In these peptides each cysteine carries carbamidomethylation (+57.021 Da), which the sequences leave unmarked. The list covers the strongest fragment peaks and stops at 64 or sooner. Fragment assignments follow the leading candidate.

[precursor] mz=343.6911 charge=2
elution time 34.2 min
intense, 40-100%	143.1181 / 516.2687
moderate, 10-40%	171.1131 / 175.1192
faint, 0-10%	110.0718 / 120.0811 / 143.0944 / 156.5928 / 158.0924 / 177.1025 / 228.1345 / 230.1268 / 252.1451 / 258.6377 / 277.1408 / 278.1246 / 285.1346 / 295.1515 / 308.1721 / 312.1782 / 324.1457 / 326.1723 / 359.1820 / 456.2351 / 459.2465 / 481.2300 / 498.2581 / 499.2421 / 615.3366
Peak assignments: y1 175.1192, y2 312.1782, y3 459.2465, y4 516.2687, y4^2 258.6377, y5 615.3366, y5^2 308.1721, b2 171.1131, b3 228.1345, y1-NH3 158.0924, y2-NH3 295.1515, y4-H2O 498.2581, y4-NH3 499.2421, a2 143.1181, int FH 285.1346, imm(H) 110.0718, imm(F) 120.0811
Rank 1: AVGFHR
Reliability: 99%
Competing matches: nothing close
Chemical formula: C31H47N11O7 | Calculated monoisotopic mass: 685.3660 Da | Source protein: 17-beta-hydroxysteroid dehydrogenase 13 (HSD17B13, Q7Z5P4) | Position in protein: 192-197 | Measured neutral mass: 685.368 Da | Order taken from the database: none

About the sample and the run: Sampled organism(s): Homo sapiens. Fragmentation: HCD.